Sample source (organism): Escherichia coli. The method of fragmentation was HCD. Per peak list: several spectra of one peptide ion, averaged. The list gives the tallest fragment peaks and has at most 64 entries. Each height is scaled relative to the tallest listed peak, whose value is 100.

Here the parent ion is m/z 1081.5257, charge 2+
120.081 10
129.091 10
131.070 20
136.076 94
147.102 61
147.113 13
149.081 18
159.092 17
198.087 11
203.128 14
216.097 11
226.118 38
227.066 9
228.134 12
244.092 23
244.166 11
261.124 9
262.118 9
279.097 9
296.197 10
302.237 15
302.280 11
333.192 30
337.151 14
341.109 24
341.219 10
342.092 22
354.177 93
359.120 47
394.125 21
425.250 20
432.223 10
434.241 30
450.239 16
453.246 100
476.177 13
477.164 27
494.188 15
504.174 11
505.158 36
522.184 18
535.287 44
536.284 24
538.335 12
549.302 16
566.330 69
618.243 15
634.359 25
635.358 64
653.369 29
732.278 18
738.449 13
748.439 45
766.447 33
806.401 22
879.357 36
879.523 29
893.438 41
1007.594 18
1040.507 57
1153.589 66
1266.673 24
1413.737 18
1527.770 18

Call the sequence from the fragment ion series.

For the precursor at m/z 1081.5257 in charge state 2+, the neutral mass is 2161.037 Da.

y ladder as read from the C-terminus, with water plus a proton (19.018) as the base:
y1 147.113: +128.095 = K
y2 333.192: +186.079 = W
y3 434.241: +101.049 = T
y4 535.287: +101.046 = T
y5 634.359: +99.072 = V
y7 806.401: +172.042 = perhaps D + G (order unknown)
y8 893.438: +87.037 = S
y9 1040.507: +147.069 = F
y10 1153.589: +113.082 = L/I
y11 1266.673: +113.084 = L/I
y12 1413.737: +147.064 = F
y13 1527.770: +114.033 = N
Gap from the last y ion to MH+: 634.27 = an open gap

b ladder as read from the N-terminus, with a proton (1.007) as the base:
b2 244.092: +243.085 = perhaps D + Q, or E + N, or G + W (order unknown)
b3 359.120: +115.028 = D
b4 522.184: +163.064 = Y

Between the cleavages of b 522.184 and y 1527.770, by the precursor mass: 113.10 = L/I

Together the steps give <243.085>DYLNFLLFS<172.042>VTTWK, with each open stretch written as its mass. Leu and Ile weigh the same, so both are written L.

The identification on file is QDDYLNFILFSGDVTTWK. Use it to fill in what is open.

- QD: calculated 243.086, observed 243.085
- GD: calculated 172.048, observed 172.042
The whole peptide comes to 2161.037 Da, against 2161.037 measured.

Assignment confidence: 99%
Annotated peaks: imm F 120.081, imm Y 136.076, y1 147.113, imm W 159.092, a2 216.097, b2-17 227.066, int LN 228.134, b2 244.092, int NF 262.118, int DY 279.097, y2 333.192, b3-18 341.109, b3-17 342.092, b3 359.120, int DDY 394.125, y3 434.241, a4 494.188, b4-18 504.174, b4-17 505.158, b4 522.184, y4 535.287, y4 13C 536.284, b5-17 618.243, y5 634.359, b6-17 732.278, y7 806.401, b7-17 879.357, y8 893.438, y9 1040.507, y10 1153.589, y11 1266.673, y12 1413.737, y13 1527.770